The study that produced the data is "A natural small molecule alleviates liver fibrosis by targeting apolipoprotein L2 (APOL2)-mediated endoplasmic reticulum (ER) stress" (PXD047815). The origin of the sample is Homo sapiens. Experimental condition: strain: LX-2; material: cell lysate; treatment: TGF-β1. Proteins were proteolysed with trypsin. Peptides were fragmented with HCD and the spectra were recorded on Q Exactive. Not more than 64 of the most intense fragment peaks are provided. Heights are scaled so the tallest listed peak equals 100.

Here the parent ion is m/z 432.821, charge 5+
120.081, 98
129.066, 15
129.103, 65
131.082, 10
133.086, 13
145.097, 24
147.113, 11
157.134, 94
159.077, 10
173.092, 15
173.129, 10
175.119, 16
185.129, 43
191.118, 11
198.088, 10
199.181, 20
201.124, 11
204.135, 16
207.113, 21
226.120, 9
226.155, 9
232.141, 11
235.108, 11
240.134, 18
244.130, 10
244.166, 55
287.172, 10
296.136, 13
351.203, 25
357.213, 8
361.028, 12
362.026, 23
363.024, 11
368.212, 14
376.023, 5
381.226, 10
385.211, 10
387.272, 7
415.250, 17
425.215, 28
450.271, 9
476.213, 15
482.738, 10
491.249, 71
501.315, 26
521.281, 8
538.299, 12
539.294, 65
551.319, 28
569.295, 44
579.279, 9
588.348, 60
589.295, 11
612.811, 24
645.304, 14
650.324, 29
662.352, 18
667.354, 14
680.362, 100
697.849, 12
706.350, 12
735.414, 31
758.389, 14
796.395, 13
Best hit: ATDKSFVEKVMQEQGTHPK
Estimated probability: 99%
Mods: none; Chemical formula: C93H150N26O31S; Explained intensity: 29%; Bonds covered: 8 of 18; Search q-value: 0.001; Protein match: Myosin-9 (MYH9, P35579); Residues: 537-555
Peak labels:
- imm F, 120.081
- y1-H2O, 129.103
- a2, 145.097
- y1, 147.113
- b2, 173.092
- y3 2+, 191.118
- y2-H2O, 226.155
- y2, 244.166
- int(GTH), 296.136
- int(VEK), 357.213
- y3, 381.226
- y5-H2O, 521.281
- y5, 539.294
- y6, 667.354
- y12 2+, 706.350
- y7, 796.395